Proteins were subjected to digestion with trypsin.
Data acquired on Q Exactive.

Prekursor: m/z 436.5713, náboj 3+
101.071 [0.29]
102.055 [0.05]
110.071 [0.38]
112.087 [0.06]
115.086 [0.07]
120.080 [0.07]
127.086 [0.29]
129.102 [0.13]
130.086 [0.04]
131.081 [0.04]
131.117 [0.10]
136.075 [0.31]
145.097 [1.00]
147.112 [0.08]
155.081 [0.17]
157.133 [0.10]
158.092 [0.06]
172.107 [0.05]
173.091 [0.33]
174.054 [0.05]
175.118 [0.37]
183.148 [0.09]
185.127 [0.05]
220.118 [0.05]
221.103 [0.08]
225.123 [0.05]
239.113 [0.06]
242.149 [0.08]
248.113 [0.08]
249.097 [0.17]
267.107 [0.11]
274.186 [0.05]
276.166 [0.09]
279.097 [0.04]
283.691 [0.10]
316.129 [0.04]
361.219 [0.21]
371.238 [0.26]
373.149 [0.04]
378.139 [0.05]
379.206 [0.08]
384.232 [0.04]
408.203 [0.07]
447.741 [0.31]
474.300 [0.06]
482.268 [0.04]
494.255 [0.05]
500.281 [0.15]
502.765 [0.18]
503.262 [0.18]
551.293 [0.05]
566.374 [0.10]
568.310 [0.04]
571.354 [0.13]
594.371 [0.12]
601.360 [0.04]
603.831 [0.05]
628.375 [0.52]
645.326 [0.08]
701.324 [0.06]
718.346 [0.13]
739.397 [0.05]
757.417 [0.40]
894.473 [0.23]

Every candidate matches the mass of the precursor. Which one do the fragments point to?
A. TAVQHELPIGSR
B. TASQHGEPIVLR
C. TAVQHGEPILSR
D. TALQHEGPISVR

Which one? D, TALQHEGPISVR.

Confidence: 99%
Marked peaks: 101.07 [immonium Q]; 102.06 [immonium E]; 110.07 [immonium H]; 112.09 [immonium R-NH3]; 145.10 [a2]; 155.08 [b2-H2O]; 157.13 [internal AL-CO]; 158.09 [y1-NH3]; 172.11 [y3-H2O++]; 173.09 [b2]; 175.12 [y1]; 185.13 [internal AL]; 239.11 [internal HE-CO]; 242.15 [internal LQ]; 249.10 [internal HE-H2O]; 267.11 [internal HE]; 274.19 [y2]; 361.22 [y3]; 379.21 [internal LQH]; 447.74 [y8++]; 474.30 [y4]; 502.77 [y9-H2O++]; 503.26 [y9-NH3++]; 551.29 [b5]; 568.31 [y10++]; 571.35 [y5]; 603.83 [y11++]; 628.38 [y6]; 757.42 [y7]; 894.47 [y8]